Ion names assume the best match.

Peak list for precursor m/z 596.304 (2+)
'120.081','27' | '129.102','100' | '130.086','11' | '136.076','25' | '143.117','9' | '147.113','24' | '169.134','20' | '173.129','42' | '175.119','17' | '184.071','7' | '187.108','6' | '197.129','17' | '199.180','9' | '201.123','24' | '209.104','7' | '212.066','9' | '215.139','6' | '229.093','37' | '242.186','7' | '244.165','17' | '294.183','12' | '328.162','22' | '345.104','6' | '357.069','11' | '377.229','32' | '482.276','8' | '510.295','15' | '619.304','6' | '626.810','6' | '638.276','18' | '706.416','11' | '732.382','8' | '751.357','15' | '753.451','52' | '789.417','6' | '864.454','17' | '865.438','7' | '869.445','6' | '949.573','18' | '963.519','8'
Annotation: imm. F = 120.081, y1-H2O = 129.102, y1-NH3 = 130.086, y1 = 147.113, b2-NH3 = 212.066, b2 = 229.093, y2 = 294.183, b3 = 328.162, GGDD internal = 345.104, y6 = 638.276, y7 = 751.357, y8 = 864.454, y9 = 963.519
Match: NNVLIGGDDFK
How sure: 99%
Cleavages seen: 6 of 10 | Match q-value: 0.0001 | Measured neutral mass: 1190.593 Da | Order not shown by the fragments: G6-D9

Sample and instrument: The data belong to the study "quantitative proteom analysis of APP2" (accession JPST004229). The sample comes from Arabidopsis thaliana. The sample was digested using trypsin. The fragmentation method was HCD, and the measurements were made on Orbitrap Exploris 480.